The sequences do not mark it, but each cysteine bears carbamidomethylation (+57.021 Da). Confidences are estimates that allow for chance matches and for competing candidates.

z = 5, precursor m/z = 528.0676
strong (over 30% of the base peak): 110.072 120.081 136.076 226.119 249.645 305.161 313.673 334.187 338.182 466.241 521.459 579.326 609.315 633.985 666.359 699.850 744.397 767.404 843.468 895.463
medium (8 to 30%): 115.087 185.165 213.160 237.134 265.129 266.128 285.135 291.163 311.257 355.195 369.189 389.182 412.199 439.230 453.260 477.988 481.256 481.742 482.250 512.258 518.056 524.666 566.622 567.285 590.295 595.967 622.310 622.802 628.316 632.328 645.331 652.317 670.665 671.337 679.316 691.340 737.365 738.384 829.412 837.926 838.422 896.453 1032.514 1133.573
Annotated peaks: {"y2 +YR": 338.182, "y3 +Q": 466.241, "y4 +L": 579.326, "y5 +S": 666.359, "y6 +T": 767.404, "y7 +Q": 895.463, "y8 +H": 1032.514, "y9 +T": 1133.573, "y9++": 567.285, "y11++ +HQ": 699.850, "y13++ +YL": 837.926, "y15+++ +PQ": 633.985, "b3 +PVH": 334.187, "b4 +F": 481.256, "b5 +Q": 609.315, "b5++": 305.161, "b6 +Q": 737.365, "b6++": 369.189, "b8++ +PQ": 481.742, "y7-H2O++": 439.230, "y10-H2O++": 622.310, "y10-NH3++": 622.802, "y11-NH3++": 691.340, "y13-NH3++": 829.412, "a4": 453.260, "parent-NH3^5": 524.666, "internal QP": 226.119, "internal VH": 237.134, "internal HF": 285.135, "internal PQY": 389.182, "internal VHFQ": 512.258, "imm(H)": 110.072, "imm(F)": 120.081, "imm(Y)": 136.076, "y13++ 13C": 838.422}
Rank 1: PVHFQQPQYLHQTHQTSLQYR
Probability: 99%
Modifications: none
Mass error: -1.1 ppm
Share of listed intensity explained: 69%
Bond coverage: 14 of 20
Species: Homo sapiens
Neutral mass: 2635.302 Da
Stretches of unproven order: P1-H3, P7-Q8, Y9-L10, H11-Q12, Y20-R21

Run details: Sample species: Homo sapiens. Digestion: trypsin. The experiment used HCD for fragmentation.